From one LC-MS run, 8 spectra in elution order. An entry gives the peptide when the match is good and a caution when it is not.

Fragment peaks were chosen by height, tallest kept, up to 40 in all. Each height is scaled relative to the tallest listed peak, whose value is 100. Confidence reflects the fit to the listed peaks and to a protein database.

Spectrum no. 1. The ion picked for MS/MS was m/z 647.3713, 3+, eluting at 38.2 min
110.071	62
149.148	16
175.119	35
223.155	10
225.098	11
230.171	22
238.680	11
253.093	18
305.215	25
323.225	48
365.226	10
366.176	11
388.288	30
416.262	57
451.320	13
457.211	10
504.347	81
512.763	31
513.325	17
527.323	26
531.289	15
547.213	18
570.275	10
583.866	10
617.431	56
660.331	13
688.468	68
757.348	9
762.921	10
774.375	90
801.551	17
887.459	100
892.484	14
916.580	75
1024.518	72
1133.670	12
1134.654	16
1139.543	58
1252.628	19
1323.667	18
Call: K[TMTpro]ALAIDHLNEDQLR - 0.90; else [TMTpro]-KALAIDHLNEDQLR - 0.10
Too few site-determining ions to place the modification firmly.
Modifications: a TMTpro tag on K1; Intensity explained: 80%; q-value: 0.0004; Source protein: Troponin T, cardiac muscle (Tnnt2, P50752); Location: 230-243; Taxon: Mus musculus; Neutral mass: 1939.092 Da; Residues the ladder does not order: K1-A2, Q12-L13
Fragment assignments (first sequence):
| m/z | ion |
|---|---|
| 175.119 | y1 +R |
| 416.262 | y3 +QL |
| 531.289 | y4 +D |
| 660.331 | y5 +E |
| 774.375 | y6 +N |
| 887.459 | y7 +L |
| 1024.518 | y8 +H |
| 512.763 | y8(2+) |
| 1139.543 | y9 +D |
| 570.275 | y9(2+) |
| 1252.628 | y10 +I |
| 1323.667 | y11 +A |
| 504.347 | b2 +K[TMTpro]A |
| 617.431 | b3 +L |
| 688.468 | b4 +A |
| 801.551 | b5 +I |
| 916.580 | b6 +D |
| 527.323 | b7(2+) +H |
| 583.866 | b8(2+) +L |
| 762.921 | b11(2+) +NED |
| 757.348 | y6-NH3 |
| 225.098 | internal DH-CO |
| 253.093 | internal DH |
| 366.176 | internal IDH |
| 110.071 | immonium H |
| 305.215 | cleaved tag |

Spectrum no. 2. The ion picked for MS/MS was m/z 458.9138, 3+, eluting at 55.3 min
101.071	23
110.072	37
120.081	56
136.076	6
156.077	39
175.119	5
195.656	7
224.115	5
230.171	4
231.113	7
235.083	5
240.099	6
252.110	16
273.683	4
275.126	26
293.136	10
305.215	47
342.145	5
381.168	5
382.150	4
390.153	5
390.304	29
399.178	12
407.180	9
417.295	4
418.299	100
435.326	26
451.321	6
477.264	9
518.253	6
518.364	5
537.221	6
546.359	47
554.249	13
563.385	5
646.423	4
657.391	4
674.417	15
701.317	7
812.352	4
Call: [TMTpro]-LQQFFNHH - 0.99
Modifications: a TMTpro tag on the N-terminus; Intensity explained: 82%; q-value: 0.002; Neutral mass: 1373.720 Da; Residues the ladder does not order: none
Fragment assignments:
| m/z | ion |
|---|---|
| 156.077 | y1 +H |
| 293.136 | y2 +H |
| 407.180 | y3 +N |
| 554.249 | y4 +F |
| 701.317 | y5 +F |
| 418.299 | b1 +[TMTpro]-L |
| 546.359 | b2 +Q |
| 674.417 | b3 +Q |
| 275.126 | y2-H2O |
| 390.153 | y3-NH3 |
| 537.221 | y4-NH3 |
| 812.352 | y6-NH3 |
| 657.391 | b3-NH3 |
| 390.304 | a1 |
| 518.364 | a2 |
| 646.423 | a3 |
| 224.115 | internal NH-CO |
| 252.110 | internal NH |
| 399.178 | internal FNH |
| 101.071 | immonium Q |
| 110.072 | immonium H |
| 120.081 | immonium F |
| 305.215 | cleaved tag |

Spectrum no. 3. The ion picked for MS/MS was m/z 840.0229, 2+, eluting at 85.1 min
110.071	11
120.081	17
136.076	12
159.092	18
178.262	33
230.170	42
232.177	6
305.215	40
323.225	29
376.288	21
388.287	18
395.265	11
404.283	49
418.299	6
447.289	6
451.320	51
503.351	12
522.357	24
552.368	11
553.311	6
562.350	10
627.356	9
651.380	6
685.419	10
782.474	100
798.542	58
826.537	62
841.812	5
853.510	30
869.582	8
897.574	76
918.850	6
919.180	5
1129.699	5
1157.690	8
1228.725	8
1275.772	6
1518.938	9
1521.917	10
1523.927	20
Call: [TMTpro]-VVD[Dehydrated]LLAPYAK[TMTpro] - 0.85
Modifications: a TMTpro tag on the N-terminus, dehydration on D3 and a TMTpro tag on K10; Intensity explained: 68%; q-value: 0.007; Source protein: ATP synthase F(1) complex catalytic subunit beta, mitochondrial (Atp5f1b, P56480); Location: 189-198; Taxon: Mus musculus; Neutral mass: 1678.031 Da; Residues the ladder does not order: D3-L5
Fragment assignments:
| m/z | ion |
|---|---|
| 451.320 | y1 +K[TMTpro] |
| 522.357 | y2 +A |
| 685.419 | y3 +Y |
| 782.474 | y4 +P |
| 853.510 | y5 +A |
| 1275.772 | y9 |
| 404.283 | b1 +[TMTpro]-V |
| 503.351 | b2 +V |
| 826.537 | b5 +D[Dehydrated]LL |
| 897.574 | b6 +A |
| 1157.690 | b8 +PY |
| 1228.725 | b9 +A |
| 376.288 | a1 |
| 798.542 | a5 |
| 869.582 | a6 |
| 1129.699 | a8 |
| 395.265 | internal LLAP |
| 136.076 | immonium Y |
| 305.215 | cleaved tag |

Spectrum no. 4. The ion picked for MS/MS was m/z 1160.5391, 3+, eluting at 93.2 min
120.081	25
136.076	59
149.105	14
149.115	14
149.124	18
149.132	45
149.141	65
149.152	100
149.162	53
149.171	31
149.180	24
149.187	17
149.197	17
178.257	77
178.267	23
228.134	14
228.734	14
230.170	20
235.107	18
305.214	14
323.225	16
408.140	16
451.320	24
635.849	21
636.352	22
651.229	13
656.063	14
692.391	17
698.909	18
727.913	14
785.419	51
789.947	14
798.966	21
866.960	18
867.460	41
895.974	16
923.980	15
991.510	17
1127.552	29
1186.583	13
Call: [TMTpro]-ATMK[TMTpro]DDLADYGGYEGGYVQDYEDFM[Oxidation] picked at isotope +2 - 0.65
Neutral mass: 3478.595 Da (M+2 peak)
Fragment assignments:
| m/z | ion |
|---|---|
| 635.849 | b6(2+) |
| 692.391 | b7(2+) +L |
| 727.913 | b8(2+) +A |
| 785.419 | b9(2+) +D |
| 866.960 | b10(2+) +Y |
| 923.980 | b12(2+) +GG |
| 408.140 | internal DYE |
| 120.081 | immonium F |
| 136.076 | immonium Y |
| 305.214 | cleaved tag |
| 636.352 | b6(2+) M+1 |
| 867.460 | b10(2+) M+1 |

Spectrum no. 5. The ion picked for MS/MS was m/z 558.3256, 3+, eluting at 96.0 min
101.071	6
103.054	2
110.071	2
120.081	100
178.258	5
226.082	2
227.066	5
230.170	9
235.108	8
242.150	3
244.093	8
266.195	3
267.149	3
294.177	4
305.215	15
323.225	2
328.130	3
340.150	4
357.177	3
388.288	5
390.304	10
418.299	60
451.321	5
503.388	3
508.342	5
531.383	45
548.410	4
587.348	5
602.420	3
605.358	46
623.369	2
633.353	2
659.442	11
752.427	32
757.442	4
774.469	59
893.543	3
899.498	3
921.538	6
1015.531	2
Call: [TMTpro]-LLQDFFN[Ammonia-loss]GK[TMTpro] - 0.75
Neutral mass: 1671.955 Da
Fragment assignments:
| m/z | ion |
|---|---|
| 451.321 | y1 +K[TMTpro] |
| 508.342 | y2 +G |
| 605.358 | y3 +N[Ammonia-loss] |
| 752.427 | y4 +F |
| 899.498 | y5 +F |
| 418.299 | b1 +[TMTpro]-L |
| 531.383 | b2 +L |
| 659.442 | b3 +Q |
| 774.469 | b4 +D |
| 921.538 | b5 +F |
| 587.348 | y3-H2O |
| 757.442 | b4-NH3 |
| 390.304 | a1 |
| 503.388 | a2 |
| 893.543 | a5 |
| 242.150 | internal LQ |
| 244.093 | internal QD |
| 357.177 | internal LQD |
| 101.071 | immonium Q |
| 120.081 | immonium F |
| 305.215 | cleaved tag |

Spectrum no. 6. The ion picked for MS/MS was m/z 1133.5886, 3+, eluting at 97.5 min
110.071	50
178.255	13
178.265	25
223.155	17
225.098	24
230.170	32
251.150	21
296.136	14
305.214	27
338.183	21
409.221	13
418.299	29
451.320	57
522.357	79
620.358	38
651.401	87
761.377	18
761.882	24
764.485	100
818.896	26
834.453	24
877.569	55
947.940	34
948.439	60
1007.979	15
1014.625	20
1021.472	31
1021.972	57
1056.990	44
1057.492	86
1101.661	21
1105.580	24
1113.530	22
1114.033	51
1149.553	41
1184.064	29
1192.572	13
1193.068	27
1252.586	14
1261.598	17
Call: [TMTpro]-LSDVDRDGMLDDEEFALASHLIEAK[TMTpro] picked at isotope +1 - 0.99
Modifications: a TMTpro tag on the N-terminus and a TMTpro tag on K25; Intensity explained: 90%; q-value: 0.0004; Source protein: EH domain-containing protein 2 (Ehd2, Q8BH64); Location: 492-516; Taxon: Mus musculus; Neutral mass: 3397.744 Da (M+1 peak); Residues the ladder does not order: S2-D3, V4-D5, R6-D7, G8-D11
Fragment assignments:
| m/z | ion |
|---|---|
| 451.320 | y1 +K[TMTpro] |
| 522.357 | y2 +A |
| 651.401 | y3 +E |
| 764.485 | y4 +I |
| 877.569 | y5 +L |
| 1014.625 | y6 +H |
| 1101.661 | y7 +S |
| 418.299 | b1 +[TMTpro]-L |
| 620.358 | b3 +SD |
| 834.453 | b5 +VD |
| 1105.580 | b7 +RD |
| 761.377 | b11(2+) |
| 818.896 | b12(2+) +D |
| 947.940 | b14(2+) +EE |
| 1021.472 | b15(2+) +F |
| 1056.990 | b16(2+) +A |
| 1113.530 | b17(2+) +L |
| 1192.572 | b19(2+) +AS |
| 1184.064 | b19-NH3(2+) |
| 1252.586 | b20-NH3(2+) |
| 223.155 | internal HL-CO |
| 225.098 | internal SH |
| 251.150 | internal HL |
| 296.136 | internal ASH |
| 338.183 | internal SHL |
| 409.221 | internal LASH |
| 110.071 | immonium H |
| 305.214 | cleaved tag |
| 761.882 | b11(2+) M+1 |
| 948.439 | b14(2+) M+1 |
| 1021.972 | b15(2+) M+1 |
| 1057.492 | b16(2+) M+1 |
| 1114.033 | b17(2+) M+1 |
| 1193.068 | b19(2+) M+1 |

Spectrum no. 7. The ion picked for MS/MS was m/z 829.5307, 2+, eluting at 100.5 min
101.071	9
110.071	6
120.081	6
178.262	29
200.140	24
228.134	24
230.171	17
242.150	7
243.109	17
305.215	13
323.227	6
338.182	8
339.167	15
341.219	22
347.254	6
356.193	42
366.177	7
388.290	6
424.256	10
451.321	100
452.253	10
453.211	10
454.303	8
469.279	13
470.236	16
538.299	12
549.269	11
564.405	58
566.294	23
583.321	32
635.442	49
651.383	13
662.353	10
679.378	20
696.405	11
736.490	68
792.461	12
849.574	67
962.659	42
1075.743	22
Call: NLQNLLILTAIK[TMTpro] - 0.99
Modifications: a TMTpro tag on K12; Intensity explained: 83%; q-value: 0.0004; Neutral mass: 1657.047 Da; Residues the ladder does not order: N1-L2
Fragment assignments:
| m/z | ion |
|---|---|
| 451.321 | y1 +K[TMTpro] |
| 564.405 | y2 +I |
| 635.442 | y3 +A |
| 736.490 | y4 +T |
| 849.574 | y5 +L |
| 962.659 | y6 +I |
| 1075.743 | y7 +L |
| 228.134 | b2 +NL |
| 356.193 | b3 +Q |
| 470.236 | b4 +N |
| 583.321 | b5 +L |
| 696.405 | b6 +L |
| 338.182 | b3-H2O |
| 339.167 | b3-NH3 |
| 453.211 | b4-NH3 |
| 566.294 | b5-NH3 |
| 679.378 | b6-NH3 |
| 792.461 | b7-NH3 |
| 200.140 | a2 |
| 242.150 | internal LQ |
| 243.109 | internal QN |
| 341.219 | internal NLL |
| 454.303 | internal NLLI |
| 469.279 | internal LQNL |
| 101.071 | immonium Q |
| 305.215 | cleaved tag |

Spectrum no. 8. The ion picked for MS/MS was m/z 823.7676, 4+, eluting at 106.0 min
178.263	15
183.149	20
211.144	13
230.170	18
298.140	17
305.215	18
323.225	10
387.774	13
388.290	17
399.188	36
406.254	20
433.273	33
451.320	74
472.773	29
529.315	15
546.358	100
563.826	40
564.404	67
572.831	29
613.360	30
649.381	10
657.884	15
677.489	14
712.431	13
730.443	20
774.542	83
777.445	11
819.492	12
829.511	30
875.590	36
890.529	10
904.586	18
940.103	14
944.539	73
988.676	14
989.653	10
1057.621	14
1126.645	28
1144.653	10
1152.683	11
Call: [TMTpro]-QLPSVDISVAVATDK[TMTpro]GLITPIIK[TMTpro] picked at isotope +1 - 0.90
Modifications: a TMTpro tag on the N-terminus, a TMTpro tag on K15 and a TMTpro tag on K23; Intensity explained: 68%; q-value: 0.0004; Source protein: Pyruvate dehydrogenase protein X component, mitochondrial (Pdhx, Q8BKZ9); Location: 357-379; Taxon: Mus musculus; Neutral mass: 3291.041 Da (M+1 peak); Residues the ladder does not order: P3-S4, V9-L17
Fragment assignments:
| m/z | ion |
|---|---|
| 451.320 | y1 +K[TMTpro] |
| 564.404 | y2 +I |
| 677.489 | y3 +I |
| 774.542 | y4 +P |
| 387.774 | y4(2+) |
| 875.590 | y5 +T |
| 988.676 | y6 +I |
| 433.273 | b1 +[TMTpro]-Q |
| 546.358 | b2 +L |
| 730.443 | b4 +PS |
| 829.511 | b5 +V |
| 944.539 | b6 +D |
| 1057.621 | b7 +I |
| 1144.653 | b8 +S |
| 712.431 | b4-H2O |
| 1126.645 | b8-H2O |
| 183.149 | internal LP-CO |
| 211.144 | internal LP |
| 399.188 | internal PSVD |
| 649.381 | internal TDK[TMTpro] |
| 305.215 | cleaved tag |

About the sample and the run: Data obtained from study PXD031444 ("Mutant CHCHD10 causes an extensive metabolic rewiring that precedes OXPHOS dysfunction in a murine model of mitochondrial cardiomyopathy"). The biological source of the sample is Mus musculus. Sample details: material: heart. enzyme=trypsin. Peptides were fragmented with HCD and the spectra were recorded on Orbitrap Fusion Lumos.